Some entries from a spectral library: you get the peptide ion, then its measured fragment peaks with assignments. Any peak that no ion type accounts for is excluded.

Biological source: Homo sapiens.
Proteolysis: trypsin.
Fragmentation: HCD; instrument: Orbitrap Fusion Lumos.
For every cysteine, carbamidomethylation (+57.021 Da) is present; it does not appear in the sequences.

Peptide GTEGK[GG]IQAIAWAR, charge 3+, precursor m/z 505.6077
131.081 20 a2+
141.065 13 b2-H2O+
159.076 17 b2+
159.091 15 immonium W
175.119 20 y1+
246.155 13 y2+
258.124 8 internal-AW
411.201 9 internal-EGK[GG]-H2O
429.211 8 internal-EGK[GG]
432.236 49 y3+
503.274 100 y4+
587.276 12 b5+
616.359 48 y5+
687.395 59 y6+
798.424 11 y7-NH3+
815.450 30 y7+
899.463 11 b8+
928.536 20 y8+
Confidence in the match: 99%